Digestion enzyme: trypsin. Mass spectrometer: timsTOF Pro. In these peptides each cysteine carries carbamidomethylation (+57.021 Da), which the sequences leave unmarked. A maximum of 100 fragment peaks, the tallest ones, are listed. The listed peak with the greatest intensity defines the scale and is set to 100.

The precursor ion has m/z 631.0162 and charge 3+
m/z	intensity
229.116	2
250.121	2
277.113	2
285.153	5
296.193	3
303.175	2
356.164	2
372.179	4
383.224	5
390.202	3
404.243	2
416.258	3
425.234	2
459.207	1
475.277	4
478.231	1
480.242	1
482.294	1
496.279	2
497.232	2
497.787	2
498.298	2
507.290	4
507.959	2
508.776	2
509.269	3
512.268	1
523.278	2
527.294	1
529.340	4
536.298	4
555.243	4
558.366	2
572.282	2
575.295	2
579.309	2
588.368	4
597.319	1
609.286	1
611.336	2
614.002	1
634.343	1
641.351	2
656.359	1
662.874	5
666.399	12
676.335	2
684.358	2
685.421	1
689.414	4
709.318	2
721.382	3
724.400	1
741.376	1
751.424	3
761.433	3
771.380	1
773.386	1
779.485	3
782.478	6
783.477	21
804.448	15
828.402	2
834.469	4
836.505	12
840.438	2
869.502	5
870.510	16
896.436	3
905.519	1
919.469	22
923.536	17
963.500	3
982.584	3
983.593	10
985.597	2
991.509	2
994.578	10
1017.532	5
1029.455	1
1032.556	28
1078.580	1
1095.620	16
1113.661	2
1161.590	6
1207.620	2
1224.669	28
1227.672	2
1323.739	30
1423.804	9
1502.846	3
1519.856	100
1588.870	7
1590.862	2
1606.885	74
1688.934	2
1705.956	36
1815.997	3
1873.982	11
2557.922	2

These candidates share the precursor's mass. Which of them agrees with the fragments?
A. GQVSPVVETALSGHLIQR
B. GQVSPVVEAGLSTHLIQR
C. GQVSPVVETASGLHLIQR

Choice C (GQVSPVVETASGLHLIQR). The number of matched b and y ions is 15 for A, 12 for B and 17 for C.

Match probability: 99%
Peak annotations: y2 = 303.175, y3 = 416.258, y4 = 529.340, y5 = 666.399, y6 = 779.485, y7 = 836.505, y8 = 923.536, y9 = 994.578, y9++ = 497.787, y10 = 1095.620, y11 = 1224.669, y12 = 1323.739, y14 = 1519.856, y15 = 1606.885, y15+++ = 536.298, y16 = 1705.956, b3 = 285.153, b4 = 372.179, b16 = 1588.870, y8-H2O = 905.519, y10-NH3 = 1078.580, y14-NH3 = 1502.846, y14-H2O++ = 751.424, y16-NH3 = 1688.934, y17-H2O = 1815.997, b13-H2O = 1207.620, internal-VE = 229.116, internal-PVV = 296.193, internal-VSPV = 383.224, internal-PVVE = 425.234, internal-PVVETA = 597.319